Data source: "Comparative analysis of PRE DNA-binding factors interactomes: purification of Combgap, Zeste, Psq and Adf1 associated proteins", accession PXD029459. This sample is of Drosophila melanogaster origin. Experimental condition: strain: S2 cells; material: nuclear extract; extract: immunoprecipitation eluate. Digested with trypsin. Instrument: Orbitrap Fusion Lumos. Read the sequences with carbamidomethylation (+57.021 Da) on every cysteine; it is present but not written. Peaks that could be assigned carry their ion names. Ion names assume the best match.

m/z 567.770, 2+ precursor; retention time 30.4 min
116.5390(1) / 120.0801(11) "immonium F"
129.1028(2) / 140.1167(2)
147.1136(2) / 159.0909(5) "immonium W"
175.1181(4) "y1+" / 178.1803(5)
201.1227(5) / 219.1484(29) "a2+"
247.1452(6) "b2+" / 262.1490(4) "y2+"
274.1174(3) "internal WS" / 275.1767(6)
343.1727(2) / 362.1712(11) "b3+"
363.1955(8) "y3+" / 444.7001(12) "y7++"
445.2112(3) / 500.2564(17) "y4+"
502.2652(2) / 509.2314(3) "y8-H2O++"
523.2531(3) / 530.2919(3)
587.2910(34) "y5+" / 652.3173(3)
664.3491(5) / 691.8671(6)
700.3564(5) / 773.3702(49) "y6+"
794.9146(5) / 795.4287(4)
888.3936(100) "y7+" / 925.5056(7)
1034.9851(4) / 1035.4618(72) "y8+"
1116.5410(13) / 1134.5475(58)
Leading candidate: VFDWSHTSR
Assignment confidence: 99%
Mods: none
Formula: C51H71N15O15
Bonds covered: 8 of 8
Source protein: ATPase family AAA domain-containing protein 3A homolog (bor, Q9VEX6)